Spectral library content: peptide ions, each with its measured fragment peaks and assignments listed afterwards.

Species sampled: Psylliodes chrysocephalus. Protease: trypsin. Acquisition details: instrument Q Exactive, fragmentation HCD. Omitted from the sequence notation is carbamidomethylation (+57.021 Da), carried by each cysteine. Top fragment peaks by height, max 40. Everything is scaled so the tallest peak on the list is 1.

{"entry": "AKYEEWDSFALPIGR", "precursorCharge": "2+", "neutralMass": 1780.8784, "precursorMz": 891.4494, "peakList": [[129.102, 0.780], [136.076, 0.232, "immonium Y"], [147.112, 0.062], [159.092, 0.063, "immonium W"], [175.119, 0.102, "y1"], [200.139, 0.361, "b2"], [232.140, 0.112, "y2"], [293.113, 0.091, "internal-YE"], [320.162, 0.111], [333.192, 0.067], [345.190, 0.080, "b3-H2O"], [363.203, 0.218, "b3"], [422.152, 0.119, "internal-YEE"], [425.250, 0.065, "y4-NH3"], [442.276, 1.000, "y4"], [449.198, 0.095], [492.244, 0.119, "b4"], [555.362, 0.210, "y5"], [578.246, 0.060], [621.289, 0.106, "b5"], [626.399, 0.183, "y6"], [773.471, 0.125, "y7"], [807.372, 0.104, "b6"], [834.472, 0.235], [839.969, 0.061], [855.927, 0.090, "y14^2+"], [860.499, 0.396, "y8"], [882.432, 0.087, "p-H2O^2+"], [922.388, 0.110, "b7"], [975.525, 0.411, "y9"], [976.511, 0.167], [1100.559, 0.063], [1146.556, 0.111], [1161.604, 0.494, "y10"], [1227.527, 0.065, "b10"], [1290.645, 0.330, "y11"], [1340.619, 0.191, "b11"], [1341.606, 0.089], [1419.685, 0.326, "y12"], [1582.759, 0.412, "y13"]]}
How sure: 99%

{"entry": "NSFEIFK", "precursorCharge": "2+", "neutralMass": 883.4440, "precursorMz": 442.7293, "peakList": [[70.066, 0.130], [72.081, 0.275], [84.081, 0.164, "immonium K-NH3"], [86.097, 1.000, "immonium L/I"], [87.056, 0.543, "a1"], [88.040, 0.322], [102.055, 0.104, "immonium E"], [104.053, 0.077], [120.081, 0.657, "immonium F"], [129.066, 0.095], [129.102, 0.573, "y1-H2O"], [130.086, 0.205, "y1-NH3"], [136.076, 0.101], [147.113, 0.511, "y1"], [157.061, 0.222], [173.092, 0.086], [174.087, 0.397, "a2"], [175.119, 0.116], [202.082, 0.249, "b2"], [207.113, 0.106], [217.098, 0.097], [230.077, 0.167], [233.164, 0.196], [245.092, 0.181], [273.086, 0.078], [277.117, 0.107, "internal-FE"], [285.087, 0.105], [287.101, 0.110], [294.181, 0.521, "y2"], [304.128, 0.076], [364.150, 0.079, "internal-SFE"], [385.256, 0.108], [407.265, 0.221, "y3"], [410.698, 0.149], [411.208, 0.179], [425.702, 0.108], [518.296, 0.123, "y4-H2O"], [536.307, 0.298, "y4"], [672.392, 0.091], [683.372, 0.152, "y5"]]}
How sure: 99%